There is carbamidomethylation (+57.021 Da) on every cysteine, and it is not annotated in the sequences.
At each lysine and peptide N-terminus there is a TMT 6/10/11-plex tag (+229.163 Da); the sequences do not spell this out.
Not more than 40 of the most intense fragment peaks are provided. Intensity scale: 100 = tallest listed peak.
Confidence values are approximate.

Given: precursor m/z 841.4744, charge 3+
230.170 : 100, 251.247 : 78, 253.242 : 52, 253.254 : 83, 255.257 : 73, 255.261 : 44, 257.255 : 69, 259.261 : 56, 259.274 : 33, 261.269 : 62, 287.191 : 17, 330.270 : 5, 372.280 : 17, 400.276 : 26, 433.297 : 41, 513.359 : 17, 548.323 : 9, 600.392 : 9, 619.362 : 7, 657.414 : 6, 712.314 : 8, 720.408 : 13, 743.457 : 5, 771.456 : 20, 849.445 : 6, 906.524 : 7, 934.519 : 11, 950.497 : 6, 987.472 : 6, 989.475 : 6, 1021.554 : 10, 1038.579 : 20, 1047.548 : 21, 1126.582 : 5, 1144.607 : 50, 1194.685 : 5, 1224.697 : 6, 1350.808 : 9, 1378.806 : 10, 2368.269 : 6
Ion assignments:
y2 +GK	433.297
y3 +D	548.323
y4 +A	619.362
y5 +T	720.408
y6 +E	849.445
y7 +T	950.497
y8 +P	1047.548
y9 +P	1144.607
b1 +G	287.191
b2 +L	400.276
b3 +L	513.359
b4 +S	600.392
b5 +G	657.414
b6 +N	771.456
b7 +Y	934.519
b8 +S	1021.554
b9 +K	1378.806
a2	372.280
a6	743.457
a7	906.524
a9	1350.808
whole tag	230.170
Best candidate: GLLSGNYSKPPTETADGK
Estimated confidence: 99%
Chemical formula: C103[13C]12H187N24[15N]3O35
Monoisotopic mass: 2521.3997 Da
Error: +0.7 ppm
Backbone bonds with an ion: 16 of 17
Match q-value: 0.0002
Source protein: Ubiquitin carboxyl-terminal hydrolase (MGAL_10B002486, A0A8B6DLY5)
Precursor neutral mass: 2521.401 Da
Order not fixed by the main ion series: G17-K18

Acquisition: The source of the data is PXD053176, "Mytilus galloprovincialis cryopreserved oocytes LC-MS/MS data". This one is from Mytilus galloprovincialis. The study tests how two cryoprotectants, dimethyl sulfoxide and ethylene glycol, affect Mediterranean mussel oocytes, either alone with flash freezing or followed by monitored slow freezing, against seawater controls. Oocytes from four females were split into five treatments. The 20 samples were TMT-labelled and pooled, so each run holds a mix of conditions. Conditions of this sample: material: oocytes; multiplexed conditions: seawater control, DMSO 1.5 M, ethylene glycol 1.5 M, each cryoprotectant with flash freezing or monitored slow freezing; fraction: 6. Protein digestion was performed with trypsin. Measurements were performed with LTQ Orbitrap Elite as the instrument.